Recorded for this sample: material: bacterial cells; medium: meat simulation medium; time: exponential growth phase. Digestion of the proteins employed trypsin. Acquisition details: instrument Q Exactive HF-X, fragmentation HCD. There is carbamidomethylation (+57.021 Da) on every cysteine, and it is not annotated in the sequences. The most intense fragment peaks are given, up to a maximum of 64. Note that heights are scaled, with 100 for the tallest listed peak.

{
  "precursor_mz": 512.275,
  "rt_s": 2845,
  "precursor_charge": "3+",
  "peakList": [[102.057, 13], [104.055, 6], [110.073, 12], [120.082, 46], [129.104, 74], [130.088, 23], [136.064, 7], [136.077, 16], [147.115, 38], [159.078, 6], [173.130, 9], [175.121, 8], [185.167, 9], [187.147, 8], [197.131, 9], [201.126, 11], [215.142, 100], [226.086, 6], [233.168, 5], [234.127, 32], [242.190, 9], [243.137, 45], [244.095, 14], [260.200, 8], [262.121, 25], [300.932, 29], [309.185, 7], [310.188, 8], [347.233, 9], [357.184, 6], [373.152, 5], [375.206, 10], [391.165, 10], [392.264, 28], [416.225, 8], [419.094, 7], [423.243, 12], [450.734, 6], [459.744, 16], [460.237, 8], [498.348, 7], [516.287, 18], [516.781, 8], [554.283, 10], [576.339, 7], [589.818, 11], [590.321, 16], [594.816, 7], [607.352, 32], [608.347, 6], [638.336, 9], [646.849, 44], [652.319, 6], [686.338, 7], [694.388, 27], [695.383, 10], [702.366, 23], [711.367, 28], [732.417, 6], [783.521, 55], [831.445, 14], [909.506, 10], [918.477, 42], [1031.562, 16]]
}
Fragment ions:
147.12: y1
260.20: y2
347.23: y3
607.35: y5
694.39: y6
831.45: y7
416.23: y7++
918.48: y8
459.74: y8++
1031.56: y9
516.29: y9++
589.82: y10++
646.85: y11++
711.37: y12++
243.14: b2
357.18: b3
129.10: y1-H2O
130.09: y1-NH3
242.19: y2-H2O
590.32: y5-NH3
450.73: y8-H2O++
638.34: y11-NH3++
702.37: y12-H2O++
686.34: b12-NH3++
215.14: a2
173.13: LS-CO internal
201.13: LS internal
226.09: EN-H2O internal
234.13: NF-CO internal
244.10: EN internal
262.12: NF internal
373.15: ENF-H2O internal
375.21: NFL internal
391.17: ENF internal
102.06: imm E
110.07: imm H
120.08: imm F
136.08: imm Y
Top hit: LENFLSHSPYSIK
Posterior probability: 99%
Theoretical neutral mass: 1533.7827 Da
Matched intensity: 74%
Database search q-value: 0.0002
Precursor neutral mass: 1533.803 Da